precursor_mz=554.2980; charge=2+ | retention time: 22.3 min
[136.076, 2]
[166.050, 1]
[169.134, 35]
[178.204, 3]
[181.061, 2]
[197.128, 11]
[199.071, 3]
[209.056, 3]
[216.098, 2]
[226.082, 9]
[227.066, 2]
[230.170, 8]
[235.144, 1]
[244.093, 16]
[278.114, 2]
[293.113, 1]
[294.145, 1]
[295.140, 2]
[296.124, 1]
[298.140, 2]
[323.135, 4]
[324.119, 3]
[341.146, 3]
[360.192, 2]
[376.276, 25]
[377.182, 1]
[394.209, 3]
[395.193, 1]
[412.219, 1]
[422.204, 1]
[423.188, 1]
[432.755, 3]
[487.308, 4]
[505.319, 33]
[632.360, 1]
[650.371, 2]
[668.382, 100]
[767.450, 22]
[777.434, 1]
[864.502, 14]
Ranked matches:
- ENPVYEK(tmt) (confident)
Modifications: a TMT 6/10/11-plex tag on K7
Monoisotopic mass: 1106.5811 Da
Explained intensity: 91%
Cleavages seen: 5 of 6
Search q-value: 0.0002
Precursor neutral mass: 1106.581 Da
Fragment assignments: y3 at 668.382; PV-CO internal at 169.134; y2 at 505.319; y1 at 376.276; y4 at 767.450; b2 at 244.093; y5 at 864.502; PV internal at 197.128; b2-H2O at 226.082; cleaved tag at 230.170; b3-H2O at 323.135; y2-H2O at 487.308; y5^2 at 432.755; b3 at 341.146; b3-NH3 at 324.119; immonium Y at 136.076; y3-H2O at 650.371; PVY internal at 360.192; b2-NH3 at 227.066; a2 at 216.098; b4-NH3 at 423.188; b4-H2O at 422.204; YE internal at 293.113

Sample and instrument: Sample species: Mus musculus. Experimental condition: run type: fraction series; material: liver; genotype: Hlcs floxed; time: 24 h fasted; tmt mix: eGFP-injected control and iCre-injected Hlcs liver knockout; fraction: 2. Proteolytic enzyme: trypsin. Run on Orbitrap Fusion Lumos, fragmented with HCD.